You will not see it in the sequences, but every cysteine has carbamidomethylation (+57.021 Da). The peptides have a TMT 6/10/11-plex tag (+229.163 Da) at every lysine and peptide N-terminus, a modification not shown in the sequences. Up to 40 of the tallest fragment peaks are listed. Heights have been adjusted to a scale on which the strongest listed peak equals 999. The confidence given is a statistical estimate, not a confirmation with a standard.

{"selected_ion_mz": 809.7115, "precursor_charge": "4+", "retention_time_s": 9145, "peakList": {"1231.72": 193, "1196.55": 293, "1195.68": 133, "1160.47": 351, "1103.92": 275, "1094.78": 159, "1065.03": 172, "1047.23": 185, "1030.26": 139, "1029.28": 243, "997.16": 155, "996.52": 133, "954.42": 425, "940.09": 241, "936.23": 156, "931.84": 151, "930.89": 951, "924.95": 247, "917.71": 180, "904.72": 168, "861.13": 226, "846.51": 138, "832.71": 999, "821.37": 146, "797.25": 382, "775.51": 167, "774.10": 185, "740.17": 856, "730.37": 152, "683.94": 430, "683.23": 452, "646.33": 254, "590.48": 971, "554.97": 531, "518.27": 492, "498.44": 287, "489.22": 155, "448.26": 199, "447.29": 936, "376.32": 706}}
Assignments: 376.32 (y1 +K), 447.29 (y2 +A), 518.27 (y3 +A), 646.33 (y4 +Q), 775.51 (y5 +E), 846.51 (y6 +A), 917.71 (y7 +A), 936.23 (y17++), 1029.28 (y18++ +W), 1065.03 (y19++ +A), 498.44 (b7++), 554.97 (b8++ +I), 590.48 (b9++ +A), 683.23 (b10++ +W), 740.17 (b11++ +I), 797.25 (b12++ +N), 832.71 (b13++ +A), 861.13 (b14++ +G), 904.72 (b15++ +S), 940.09 (b16++ +A), 996.52 (b17++ +L), 1047.23 (b18++ +T), 1103.92 (b19++ +L), 1160.47 (b20++ +I), 1195.68 (b21++ +A), 1094.78 (b19-H2O++), 448.26 (y2 M+1)
Proposed peptide: HTLNATQIAWINAGSALTLIAAEQAAK (almost certain)
Modified residues: only the fixed ones
Elemental formula: C139[13C]8H241N37[15N]2O42
Theoretical neutral mass: 3234.8130 Da
Backbone bonds with an ion: 20 of 26
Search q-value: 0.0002
Neutral mass: 3234.817 Da
Order not shown by the fragments: H1-Q7

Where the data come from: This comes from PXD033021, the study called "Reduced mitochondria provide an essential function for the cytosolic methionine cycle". The biological material was derived from Paratrimastix pyriformis. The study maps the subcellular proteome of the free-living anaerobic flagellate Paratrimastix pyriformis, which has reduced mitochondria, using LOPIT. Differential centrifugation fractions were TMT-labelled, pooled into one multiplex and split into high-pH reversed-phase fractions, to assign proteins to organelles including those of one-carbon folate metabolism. Conditions of this sample: material: cells; tmt channels: differential centrifugation subcellular fractions (LOPIT). Enzymatic digestion was performed using trypsin. MS/MS on Orbitrap Fusion, fragmentation by CID. Low-resolution MS/MS; allow 0.5 m/z on fragment masses.